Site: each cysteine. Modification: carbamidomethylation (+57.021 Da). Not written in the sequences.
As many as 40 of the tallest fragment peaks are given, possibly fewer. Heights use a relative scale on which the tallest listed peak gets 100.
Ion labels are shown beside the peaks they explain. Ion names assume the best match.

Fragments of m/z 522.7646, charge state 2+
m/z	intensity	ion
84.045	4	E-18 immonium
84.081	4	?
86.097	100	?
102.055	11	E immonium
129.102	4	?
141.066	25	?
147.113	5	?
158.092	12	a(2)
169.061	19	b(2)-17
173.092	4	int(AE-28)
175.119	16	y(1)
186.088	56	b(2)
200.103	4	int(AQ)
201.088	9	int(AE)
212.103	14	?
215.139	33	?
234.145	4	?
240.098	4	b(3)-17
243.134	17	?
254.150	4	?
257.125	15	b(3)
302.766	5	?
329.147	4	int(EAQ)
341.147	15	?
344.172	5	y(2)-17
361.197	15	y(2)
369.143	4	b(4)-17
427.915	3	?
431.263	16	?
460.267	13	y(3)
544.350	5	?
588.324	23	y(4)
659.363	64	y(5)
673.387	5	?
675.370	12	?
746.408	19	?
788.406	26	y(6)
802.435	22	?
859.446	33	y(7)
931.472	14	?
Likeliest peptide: ANAEAQVWR
Match probability: 0.99
Modified residues: none | Chemical formula: C45H69N15O14 | Error: -0.2 ppm | Share of listed intensity explained: 51% | Backbone bonds with an ion: 7 of 8 | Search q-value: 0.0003 | Measured neutral mass: 1043.515 Da
Likely also present: IEEEIGAGVK/2 at m/z 522.78, with y(1) 147.113, b(2) 243.134, y(5) 431.263, y(6) 544.350, y(7) 673.387, y(8) 802.435, y(9) 931.472

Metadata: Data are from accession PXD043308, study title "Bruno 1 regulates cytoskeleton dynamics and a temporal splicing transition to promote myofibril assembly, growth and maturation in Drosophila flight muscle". organism=Drosophila melanogaster. Experimental condition: material: flight muscle. The protease used was trypsin. Spectra were acquired by HCD fragmentation; the instrument was Q Exactive HF.